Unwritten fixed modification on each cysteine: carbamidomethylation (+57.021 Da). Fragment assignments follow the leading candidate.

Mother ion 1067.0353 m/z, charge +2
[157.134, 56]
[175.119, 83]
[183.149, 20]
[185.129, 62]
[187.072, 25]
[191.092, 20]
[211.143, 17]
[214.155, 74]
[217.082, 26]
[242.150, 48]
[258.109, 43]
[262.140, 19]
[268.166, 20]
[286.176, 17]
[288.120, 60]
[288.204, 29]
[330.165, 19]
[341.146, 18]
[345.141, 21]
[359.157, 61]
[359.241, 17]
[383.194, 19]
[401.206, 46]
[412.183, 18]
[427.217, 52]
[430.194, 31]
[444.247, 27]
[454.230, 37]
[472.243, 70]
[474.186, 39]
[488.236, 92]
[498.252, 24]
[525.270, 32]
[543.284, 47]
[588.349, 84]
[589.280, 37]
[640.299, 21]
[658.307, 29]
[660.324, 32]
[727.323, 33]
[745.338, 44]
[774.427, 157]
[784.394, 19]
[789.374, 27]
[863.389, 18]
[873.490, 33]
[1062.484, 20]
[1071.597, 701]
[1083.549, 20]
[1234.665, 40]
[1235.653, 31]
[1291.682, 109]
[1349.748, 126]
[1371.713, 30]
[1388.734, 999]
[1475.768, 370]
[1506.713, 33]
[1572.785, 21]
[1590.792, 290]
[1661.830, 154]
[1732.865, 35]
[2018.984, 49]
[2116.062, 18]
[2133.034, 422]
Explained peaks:
y1 175.119
y2 288.204
y3 359.241
y6 588.349
y7 774.427
y8 873.490
y10 1071.597
y11 1234.665
y12 1291.682
y13 1388.734
y14 1475.768
y15 1590.792
y16 1661.830
y17 1732.865
b2 185.129
b3 286.176
b4 401.206
b5 472.243
b6 543.284
b7 658.307
b8 745.338
b11 1062.484
y13-NH3 1371.713
y15-H2O 1572.785
b3-H2O 268.166
b4-H2O 383.194
b5-H2O 454.230
b6-H2O 525.270
b7-H2O 640.299
b8-H2O 727.323
a2 157.134
a5 444.247
int. DA 187.072
int. TD 217.082
int. DAA 258.109
int. TDA 288.120
int. LTD 330.165
int. AADS 345.141
int. TDAA 359.157
Leading candidate: ALTDAADSPGYPTVWGTAALR, confident
Mods: none; Chemical formula: C95H145N25O31; Theoretical neutral mass: 2132.0538 Da; Bonds covered: 16 of 20; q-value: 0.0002; Order not shown by the fragments: A1-L2, P12-T13, G16-A18

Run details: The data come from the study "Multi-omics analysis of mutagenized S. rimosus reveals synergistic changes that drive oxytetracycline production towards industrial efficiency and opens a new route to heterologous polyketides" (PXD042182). This sample is of Streptomyces rimosus subsp. rimosus origin. Recorded for this sample: material: cells. For digestion, trypsin was used. The measurements were made on Q Exactive HF. Charge deconvolution was applied to those fragments whose charge was readable.